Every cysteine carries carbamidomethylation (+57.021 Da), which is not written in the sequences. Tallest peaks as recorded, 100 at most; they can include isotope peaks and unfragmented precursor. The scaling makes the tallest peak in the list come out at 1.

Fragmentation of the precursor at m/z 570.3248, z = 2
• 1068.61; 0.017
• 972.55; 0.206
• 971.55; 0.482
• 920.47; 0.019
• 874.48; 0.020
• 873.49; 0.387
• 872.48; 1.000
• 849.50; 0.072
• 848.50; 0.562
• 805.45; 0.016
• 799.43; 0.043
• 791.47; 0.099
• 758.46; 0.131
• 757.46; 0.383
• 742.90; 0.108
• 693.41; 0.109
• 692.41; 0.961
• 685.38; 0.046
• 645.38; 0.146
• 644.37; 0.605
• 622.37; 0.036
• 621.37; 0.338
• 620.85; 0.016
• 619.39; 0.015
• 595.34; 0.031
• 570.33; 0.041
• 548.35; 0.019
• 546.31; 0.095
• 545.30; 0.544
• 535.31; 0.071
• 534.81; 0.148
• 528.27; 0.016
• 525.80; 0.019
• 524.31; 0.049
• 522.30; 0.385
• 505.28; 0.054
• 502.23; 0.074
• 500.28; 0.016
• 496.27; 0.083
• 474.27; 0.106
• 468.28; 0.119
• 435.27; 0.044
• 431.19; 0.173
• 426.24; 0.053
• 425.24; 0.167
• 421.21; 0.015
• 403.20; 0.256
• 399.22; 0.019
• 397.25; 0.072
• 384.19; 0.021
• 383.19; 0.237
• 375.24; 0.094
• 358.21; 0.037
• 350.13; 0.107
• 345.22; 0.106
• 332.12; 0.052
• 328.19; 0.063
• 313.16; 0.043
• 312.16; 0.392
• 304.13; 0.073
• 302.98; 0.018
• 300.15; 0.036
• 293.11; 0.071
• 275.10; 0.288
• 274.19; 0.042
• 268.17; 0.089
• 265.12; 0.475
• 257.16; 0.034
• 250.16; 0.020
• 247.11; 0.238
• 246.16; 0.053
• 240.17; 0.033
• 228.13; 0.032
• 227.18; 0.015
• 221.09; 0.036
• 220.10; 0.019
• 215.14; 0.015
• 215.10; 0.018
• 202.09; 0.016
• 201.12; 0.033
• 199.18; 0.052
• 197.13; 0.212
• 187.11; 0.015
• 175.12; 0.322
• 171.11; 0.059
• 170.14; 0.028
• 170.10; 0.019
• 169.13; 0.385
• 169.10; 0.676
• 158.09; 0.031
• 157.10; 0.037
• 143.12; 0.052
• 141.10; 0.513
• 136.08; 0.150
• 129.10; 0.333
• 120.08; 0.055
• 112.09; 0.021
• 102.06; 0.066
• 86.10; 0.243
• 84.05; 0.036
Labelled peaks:
175.12  y1 +R
246.16  y2 +A
345.22  y3 +V
474.27  y4 +E
545.30  y5 +A
644.37  y6 +V
757.46  y7 +L
872.48  y8 +D
971.55  y9 +V
1068.61  y10 +P
534.81  y10²⁺
169.10  b2 +AP
268.17  b3 +V
383.19  b4 +D
496.27  b5 +L
158.09  y1-NH3
525.80  y10-H2O²⁺
250.16  b3-H2O
141.10  a2
240.17  a3
468.28  a5
570.33  prec²⁺
143.12  int. VA-CO
169.13  int. PV-CO
171.11  int. VA
187.11  int. VD-CO
197.13  int. PV
215.10  int. VD
300.15  int. VAE
312.16  int. PVD
399.22  int. DLVA
425.24  int. PVDL
524.31  int. PVDLV
84.05  E-H2O immonium
86.10  L/I immonium
102.06  E immonium
112.09  R-NH3 immonium
170.10  b2 isotope
170.14  int. PV-CO isotope
313.16  int. PVD isotope
384.19  b4 isotope
426.24  int. PVDL isotope
535.31  y10²⁺ isotope
546.31  y5 isotope
645.38  y6 isotope
758.46  y7 isotope
873.49  y8 isotope
874.48  y8 2nd isotope
972.55  y9 isotope
Putative peptide: APVDLVAEVAR
How sure: high, 99%
PTMs: none; Formula: C50H86N14O16; Theoretical neutral mass: 1138.6346 Da; Precursor mass error: +0.4 ppm; Share of listed intensity explained: 59%; Cleavages seen: 10 of 10; From protein: Pyridoxal 5'-phosphate synthase subunit PdxS (pdx1, Q0RNV1); Species: Frankia alni; Neutral mass: 1138.635 Da; Order not shown by the fragments: none
Apparently also in the isolation window: EYGVAVFTVR/2 at m/z 570.81, with y2 274.19, b2 293.11, b3 350.13, y3 375.24, y4 522.30, y5 621.37, y6 692.41, y7 791.47, y8 848.50

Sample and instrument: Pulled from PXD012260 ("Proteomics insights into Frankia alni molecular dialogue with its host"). Species: Frankia alni ACN14a. The peptides come from proteins digested with trypsin. Instrument | Q Exactive.